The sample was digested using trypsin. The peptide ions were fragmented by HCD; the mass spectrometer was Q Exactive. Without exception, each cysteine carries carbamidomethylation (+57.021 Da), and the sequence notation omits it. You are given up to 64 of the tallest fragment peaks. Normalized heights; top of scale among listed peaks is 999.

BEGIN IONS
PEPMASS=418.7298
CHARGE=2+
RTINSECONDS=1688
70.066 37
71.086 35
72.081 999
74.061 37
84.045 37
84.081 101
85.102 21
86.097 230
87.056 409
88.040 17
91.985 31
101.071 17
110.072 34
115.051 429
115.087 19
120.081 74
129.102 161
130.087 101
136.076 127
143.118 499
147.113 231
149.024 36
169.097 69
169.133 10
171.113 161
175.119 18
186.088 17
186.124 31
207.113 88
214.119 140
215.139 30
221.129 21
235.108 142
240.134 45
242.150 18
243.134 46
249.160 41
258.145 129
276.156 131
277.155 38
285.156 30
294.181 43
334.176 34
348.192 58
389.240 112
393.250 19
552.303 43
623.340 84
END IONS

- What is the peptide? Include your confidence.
  #1 [+43.0058]-AVAYLEK - 90%

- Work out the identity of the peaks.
  72.081 → immonium V
143.118 → internal-VA-CO
115.051 → b1
87.056 → a1
147.113 → y1
86.097 → immonium L/I
171.113 → internal-VA
129.102 → y1-H2O
235.108 → internal-AY
214.119 → b2
276.156 → y2
258.145 → y2-H2O
136.076 → immonium Y
389.240 → y3
130.087 → y1-NH3
84.081 → immonium K-NH3
207.113 → internal-AY-CO
623.340 → y5
348.192 → internal-AYL
243.134 → internal-LE
552.303 → y4
249.160 → internal-YL-CO
277.155 → internal-YL
84.045 → immonium E-H2O
334.176 → internal-VAY
186.124 → a2
215.139 → internal-LE-CO
285.156 → b3

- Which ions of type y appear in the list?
  y1, y2, y3, y4 and y5.

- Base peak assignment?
  That's immonium V at m/z 72.081, in other words the immonium ion of valine.

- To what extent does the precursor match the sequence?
  Since the calculated m/z is 418.7293, the error works out to +1.3 ppm.